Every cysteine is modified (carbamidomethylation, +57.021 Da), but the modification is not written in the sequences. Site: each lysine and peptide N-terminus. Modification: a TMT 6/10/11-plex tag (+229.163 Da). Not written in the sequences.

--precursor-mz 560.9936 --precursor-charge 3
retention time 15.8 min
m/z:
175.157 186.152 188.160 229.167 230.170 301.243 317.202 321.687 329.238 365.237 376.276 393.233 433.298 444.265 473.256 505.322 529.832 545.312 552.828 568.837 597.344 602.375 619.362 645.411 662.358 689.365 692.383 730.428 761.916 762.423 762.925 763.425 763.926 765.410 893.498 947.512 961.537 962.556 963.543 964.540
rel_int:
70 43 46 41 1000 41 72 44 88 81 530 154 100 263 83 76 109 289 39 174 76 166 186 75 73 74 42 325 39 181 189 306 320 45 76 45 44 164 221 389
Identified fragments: {"y1+": 376.276, "y2+": 505.322, "y3+": 602.375, "y8++": 568.837, "y9++": 619.362, "b1+": 329.238, "b2+": 444.265, "b3+": 545.312, "a1+": 301.243, "cleaved tag": 230.170}
Rank 1: VDTPPPSRPEK
Posterior probability: 0.99
Intensity explained: 44%
Cleavages seen: 6 of 10
Organism: Homo sapiens
Neutral mass: 1679.959 Da

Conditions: Source species: Homo sapiens. The sample: run type: fraction series; material: synovial tissue; mixed groups: rheumatoid arthritis pools and osteoarthritis pools; extract: high pH reversed-phase peptide fraction. Enzymatic digestion was performed using trypsin. The peptide ions were fragmented by HCD; the mass spectrometer was Q Exactive.